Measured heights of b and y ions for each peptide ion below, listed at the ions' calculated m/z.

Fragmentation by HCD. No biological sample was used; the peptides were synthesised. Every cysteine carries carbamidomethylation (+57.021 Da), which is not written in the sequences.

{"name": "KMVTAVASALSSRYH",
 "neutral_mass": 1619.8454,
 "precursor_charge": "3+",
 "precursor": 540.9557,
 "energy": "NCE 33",
 "masses": [156.077, 238.124, 260.143, 266.152, 281.640, 315.686, 319.140, 325.156, 351.204, 359.211, 381.698, 394.720, 417.217, 430.239, 460.259, 460.733, 475.241, 496.251, 530.297, 531.296, 545.786, 562.273, 581.304, 630.364, 631.828, 649.305, 651.864, 681.362, 701.401, 733.395, 746.882, 762.389, 788.433, 833.426, 859.471, 920.458, 972.555, 991.496, 1090.564, 1161.601, 1262.649],
 "heights": [51, 1, 6, 1, 2, 4, 7, 15, 5, 9, 22, 5, 8, 4, 3, 11, 5, 9, 1, 36, 5, 26, 4, 27, 6, 100, 4, 6, 14, 2, 2, 44, 9, 19, 10, 26, 1, 21, 4, 2, 1],
 "label": ["y1", "y3^2+", "b2", "b5^2+", "y4^2+", "b6^2+", "y2", "y5^2+", "b7^2+", "b3", "y6^2+", "b8^2+", "y7^2+", "b9^2+", "b4", "y8^2+", "y3", "y9^2+", "b11^2+", "b5", "y10^2+", "y4", "y11^2+", "b6", "y12^2+", "y5", "b13^2+", "y13^2+", "b7", "b14^2+", "y14^2+", "y6", "b8", "y7", "b9", "y8", "b10", "y9", "y10", "y11", "y12"]}

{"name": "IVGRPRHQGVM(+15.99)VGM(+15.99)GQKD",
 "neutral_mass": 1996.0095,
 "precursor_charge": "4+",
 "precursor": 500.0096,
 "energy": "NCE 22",
 "masses": [134.045, 213.160, 224.114, 262.140, 297.631, 326.142, 334.530, 367.553, 375.676, 390.198, 408.751, 416.565, 447.220, 449.194, 449.587, 468.594, 472.780, 501.291, 517.606, 536.613, 550.825, 579.300, 594.255, 595.626, 621.998, 624.343, 628.649, 651.277, 673.877, 702.388, 750.345, 775.906, 804.417, 868.446, 897.380],
 "heights": [5, 1, 1, 7, 6, 11, 1, 10, 6, 1, 2, 100, 28, 6, 20, 57, 1, 5, 20, 4, 24, 5, 34, 8, 3, 50, 5, 27, 15, 21, 10, 2, 1, 2, 2],
 "label": ["y1", "b2", "y4^2+", "y2", "y5^2+", "y6^2+", "b9^3+", "b10^3+", "y7^2+", "y3", "b7^2+", "b11^3+", "y4", "y8^2+", "b12^3+", "b13^3+", "b8^2+", "b9^2+", "b14^3+", "b15^3+", "b10^2+", "b16^3+", "y5", "y16^3+", "b17^3+", "b11^2+", "y17^3+", "y6", "b12^2+", "b13^2+", "y7", "b14^2+", "b15^2+", "b16^2+", "y8"]}

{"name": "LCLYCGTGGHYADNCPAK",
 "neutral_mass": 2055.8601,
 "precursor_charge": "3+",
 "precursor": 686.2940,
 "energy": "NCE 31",
 "masses": [147.113, 218.150, 274.122, 315.203, 387.206, 475.233, 538.235, 550.269, 589.276, 595.256, 645.780, 674.291, 704.303, 754.306, 775.340, 835.838, 892.380, 938.404, 972.395, 1075.463, 1132.484, 1189.505, 1347.575],
 "heights": [21, 4, 100, 30, 15, 5, 8, 4, 28, 7, 10, 40, 9, 71, 18, 90, 84, 20, 21, 8, 6, 7, 9],
 "label": ["y1", "y2", "b2", "y3", "b3", "y4", "y9^2+", "b4", "y5", "y11^2+", "y12^2+", "y13^2+", "y6", "y14^2+", "y7", "y15^2+", "y16^2+", "y8", "y17^2+", "y9", "y10", "y11", "y13"]}

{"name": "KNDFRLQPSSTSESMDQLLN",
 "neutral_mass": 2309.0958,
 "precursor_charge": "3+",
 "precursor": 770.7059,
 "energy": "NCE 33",
 "masses": [133.061, 243.145, 246.145, 358.172, 359.229, 451.746, 500.272, 543.788, 587.304, 637.828, 661.342, 681.344, 745.865, 774.426, 789.381, 854.902, 902.484, 912.415, 976.444, 1032.986, 1086.569],
 "heights": [100, 2, 54, 15, 3, 8, 3, 3, 4, 16, 4, 20, 59, 10, 76, 24, 31, 50, 53, 18, 4],
 "label": ["y1", "b2", "y2", "b3", "y3", "b7^2+", "b8^2+", "b9^2+", "b10^2+", "b11^2+", "b5", "b12^2+", "b13^2+", "b6", "b14^2+", "b15^2+", "b7", "b16^2+", "b17^2+", "b18^2+", "b9"]}

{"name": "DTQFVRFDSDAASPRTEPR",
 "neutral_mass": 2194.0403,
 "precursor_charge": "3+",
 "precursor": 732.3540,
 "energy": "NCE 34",
 "masses": [175.119, 217.082, 272.172, 345.140, 378.212, 421.728, 492.209, 492.765, 502.262, 591.277, 593.794, 606.270, 651.308, 724.842, 747.378, 894.447, 897.924, 962.445, 1009.474, 1096.506, 1211.533, 1353.607],
 "heights": [28, 4, 100, 8, 3, 2, 6, 51, 3, 2, 13, 2, 4, 7, 2, 3, 3, 25, 11, 6, 20, 2],
 "label": ["y1", "b2", "y2", "b3", "y6^2+", "y7^2+", "b4", "y9^2+", "y4", "b5", "y11^2+", "b10^2+", "y12^2+", "y13^2+", "b6", "b7", "b16^2+", "b17^2+", "b8", "b9", "b10", "b12"]}

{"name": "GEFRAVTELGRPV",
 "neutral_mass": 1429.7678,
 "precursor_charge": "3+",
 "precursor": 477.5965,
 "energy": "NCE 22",
 "masses": [118.086, 187.071, 214.634, 215.139, 245.624, 271.176, 281.143, 330.677, 334.140, 335.698, 371.240, 381.201, 386.222, 428.262, 435.756, 445.722, 490.241, 502.264, 530.775, 541.346, 549.325, 561.278, 608.825, 622.859, 660.346, 670.388, 761.394, 771.436, 890.437],
 "heights": [1, 12, 1, 8, 1, 17, 1, 9, 1, 2, 2, 12, 13, 100, 1, 15, 4, 5, 1, 52, 3, 5, 3, 33, 25, 21, 10, 14, 26],
 "label": ["y1", "b2", "y4^2+", "y2", "b4^2+", "y5^2+", "b5^2+", "b6^2+", "b3", "y6^2+", "y3", "b7^2+", "y7^2+", "y4", "y8^2+", "b8^2+", "b4", "b9^2+", "b10^2+", "y5", "y10^2+", "b5", "b11^2+", "y11^2+", "b6", "y6", "b7", "y7", "b8"]}

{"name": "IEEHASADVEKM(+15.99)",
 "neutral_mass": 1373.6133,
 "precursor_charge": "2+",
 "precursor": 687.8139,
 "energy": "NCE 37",
 "masses": [166.053, 243.134, 294.148, 372.177, 423.191, 427.188, 502.229, 509.235, 522.259, 566.751, 580.273, 631.272, 637.286, 667.305, 708.323, 738.342, 795.355, 853.369, 866.392, 952.437, 1003.451, 1081.480, 1132.494],
 "heights": [55, 33, 84, 5, 22, 7, 22, 47, 13, 3, 55, 4, 9, 26, 7, 16, 19, 100, 20, 32, 7, 30, 3],
 "label": ["y1", "b2", "y2", "b3", "y3", "b8^2+", "y9^2+", "b4", "y4", "y10^2+", "b5", "y11^2+", "y5", "b6", "y6", "b7", "y7", "b8", "y8", "b9", "y9", "b10", "y10"]}